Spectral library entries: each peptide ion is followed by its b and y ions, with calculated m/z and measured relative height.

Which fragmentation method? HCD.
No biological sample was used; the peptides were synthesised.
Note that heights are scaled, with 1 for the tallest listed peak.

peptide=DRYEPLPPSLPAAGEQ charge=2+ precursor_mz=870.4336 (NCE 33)
<147.0764, 0.62> "y_1"
<272.1353, 0.04> "b_2"
<276.1190, 0.05> "y_2"
<333.1405, 0.08> "y_3"
<404.1776, 0.16> "y_4"
<435.1987, 0.02> "b_3"
<475.2147, 0.03> "y_5"
<484.7455, 0.01> "b_8++"
<528.2615, 0.03> "b_9++"
<564.2413, 0.25> "b_4"
<572.2675, 0.80> "y_6"
<584.8035, 0.02> "b_10++"
<633.3299, 0.04> "b_11++"
<661.2940, 0.05> "b_5"
<668.8484, 0.02> "b_12++"
<685.3515, 0.07> "y_7"
<704.3670, 0.01> "b_13++"
<732.8777, 0.01> "b_14++"
<774.3781, 1.00> "b_6"
<869.4363, 0.05> "y_9"
<871.4308, 0.08> "b_7"
<966.4891, 0.50> "y_10"
<1055.5156, 0.12> "b_9"
<1168.5997, 0.36> "b_10"
<1336.6896, 0.05> "b_12"
<1407.7267, 0.05> "b_13"
<1464.7482, 0.02> "b_14"

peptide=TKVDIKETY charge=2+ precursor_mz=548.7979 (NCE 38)
<182.0812, 0.66> "y_1"
<230.1499, 1.00> "b_2"
<283.1288, 0.40> "y_2"
<329.2183, 0.45> "b_3"
<407.7371, 0.07> "b_7++"
<412.1714, 0.04> "y_3"
<444.2453, 0.21> "b_4"
<458.2609, 0.14> "b_8++"
<498.2740, 0.14> "y_8++"
<540.2664, 0.62> "y_4"
<557.3293, 0.19> "b_5"
<653.3505, 0.23> "y_5"
<685.4243, 0.03> "b_6"
<768.3774, 0.17> "y_6"
<814.4669, 0.05> "b_7"
<867.4458, 0.21> "y_7"
<915.5146, 0.02> "b_8"
<995.5408, 0.01> "y_8"

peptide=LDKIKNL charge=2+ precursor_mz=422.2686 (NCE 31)
<132.1019, 0.42> "y_1"
<229.1183, 0.49> "b_2"
<246.1448, 0.26> "y_2"
<299.6998, 0.32> "b_5++"
<308.2130, 0.27> "y_5++"
<356.7213, 0.21> "b_6++"
<357.2133, 0.88> "b_3"
<365.7265, 0.68> "y_6++"
<374.2398, 0.78> "y_3"
<470.2973, 0.51> "b_4"
<487.3239, 0.43> "y_4"
<598.3923, 0.23> "b_5"
<615.4188, 0.68> "y_5"
<712.4352, 0.18> "b_6"
<730.4457, 1.00> "y_6"

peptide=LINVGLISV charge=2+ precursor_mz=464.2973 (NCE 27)
<118.0863, 0.34> "y_1"
<205.1183, 1.00> "y_2"
<227.1754, 0.08> "b_2"
<318.2024, 0.09> "y_3"
<341.2183, 0.10> "b_3"
<440.2867, 0.09> "b_4"
<497.3082, 0.27> "b_5"
<610.3923, 0.40> "b_6"
<723.4763, 0.13> "b_7"

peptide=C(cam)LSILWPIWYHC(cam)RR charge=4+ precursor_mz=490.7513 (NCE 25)
<175.1190, 0.03> "y_1"
<246.1290, 0.03> "y_3++"
<274.1220, 0.05> "b_2"
<361.1540, 0.03> "b_3"
<396.5345, 0.25> "y_8+++"
<474.2381, 0.05> "b_4"
<489.2298, 0.14> "y_6++"
<545.7718, 0.09> "y_7++"
<587.3221, 0.06> "b_5"
<594.2982, 1.00> "y_8++"
<687.3378, 0.08> "y_9++"
<743.8799, 0.03> "y_10++"
<773.4014, 0.03> "b_6"

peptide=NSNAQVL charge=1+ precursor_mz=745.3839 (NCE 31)
<132.1019, 0.13> "y_1"
<202.0822, 0.67> "b_2"
<231.1703, 0.06> "y_2"
<316.1252, 0.44> "b_3"
<359.2289, 0.08> "y_3"
<387.1623, 1.00> "b_4"
<515.2208, 0.36> "b_5"
<614.2892, 0.21> "b_6"

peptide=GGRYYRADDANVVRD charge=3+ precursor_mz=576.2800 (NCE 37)
<115.0502, 0.07> "b_2"
<134.0448, 0.04> "y_1"
<271.1513, 0.14> "b_3"
<290.1459, 0.11> "y_2"
<377.1932, 0.21> "b_6++"
<389.2143, 0.25> "y_3"
<412.7117, 0.04> "b_7++"
<470.2252, 0.89> "b_8++"
<488.2827, 0.21> "y_4"
<527.7387, 1.00> "b_9++"
<563.2573, 0.21> "b_10++"
<565.7811, 0.07> "y_10++"
<597.2780, 0.14> "b_5"
<602.3256, 0.32> "y_5"
<620.2787, 0.93> "b_11++"
<647.3127, 0.25> "y_11++"
<669.8129, 0.39> "b_12++"
<673.3628, 0.71> "y_6"
<719.3471, 0.18> "b_13++"
<728.8444, 0.39> "y_12++"
<788.3897, 0.43> "y_7"
<903.4166, 0.11> "y_8"
<974.4537, 0.07> "y_9"

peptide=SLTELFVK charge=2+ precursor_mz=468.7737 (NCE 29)
<147.1128, 0.14> "y_1"
<201.1234, 0.42> "b_2"
<246.1812, 0.13> "y_2"
<302.1711, 0.04> "b_3"
<368.7156, 0.05> "y_6++"
<393.2496, 0.13> "y_3"
<425.2577, 0.02> "y_7++"
<506.3337, 0.19> "y_4"
<635.3763, 0.15> "y_5"
<736.4240, 1.00> "y_6"
<849.5081, 0.02> "y_7"

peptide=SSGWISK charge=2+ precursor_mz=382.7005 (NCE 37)
<147.1128, 0.40> "y_1"
<175.0713, 0.16> "b_2"
<234.1448, 1.00> "y_2"
<347.2289, 0.35> "y_3"
<418.1721, 0.01> "b_4"
<533.3082, 0.08> "y_4"
<590.3297, 0.13> "y_5"
<677.3617, 0.05> "y_6"

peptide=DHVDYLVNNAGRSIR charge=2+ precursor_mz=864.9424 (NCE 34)
<175.1190, 0.23> "y_1"
<253.0931, 0.81> "b_2"
<288.2030, 0.03> "y_2"
<352.1616, 0.28> "b_3"
<375.2350, 0.07> "y_3"
<467.1885, 0.26> "b_4"
<493.7781, 0.01> "y_9++"
<550.3202, 0.02> "y_10++"
<588.3576, 0.02> "y_5"
<630.2518, 0.16> "b_5"
<631.8518, 0.88> "y_11++"
<659.3947, 0.02> "y_6"
<689.3653, 0.07> "y_12++"
<738.8995, 0.08> "y_13++"
<743.3359, 0.10> "b_6"
<773.4377, 0.02> "y_7"
<807.4290, 1.00> "y_14++"
<842.4043, 0.04> "b_7"
<887.4806, 0.06> "y_8"
<986.5490, 0.06> "y_9"
<1099.6331, 0.04> "y_10"
<1262.6964, 0.06> "y_11"
<1377.7234, 0.06> "y_12"
<1441.6819, 0.02> "b_13"
<1476.7917, 0.02> "y_13"
<1554.7660, 0.02> "b_14"

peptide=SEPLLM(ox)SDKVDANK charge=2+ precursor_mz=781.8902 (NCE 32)
<147.1128, 0.09> "y_1"
<217.0819, 0.14> "b_2"
<261.1557, 0.10> "y_2"
<314.1347, 0.11> "b_3"
<332.1928, 0.14> "y_3"
<427.2187, 0.11> "b_4"
<447.2198, 0.10> "y_4"
<512.2424, 0.03> "y_9++"
<540.3028, 0.05> "b_5"
<546.2882, 0.05> "y_5"
<568.7844, 0.16> "y_10++"
<616.2974, 0.02> "b_11++"
<625.3265, 0.06> "y_11++"
<673.8528, 1.00> "y_12++"
<774.3702, 0.02> "b_7"
<789.4101, 0.04> "y_7"
<876.4421, 0.19> "y_8"
<1023.4775, 0.22> "y_9"
<1116.5605, 0.02> "b_10"
<1136.5616, 0.17> "y_10"
<1231.5875, 0.02> "b_11"
<1249.6456, 0.06> "y_11"
<1346.6985, 0.06> "y_12"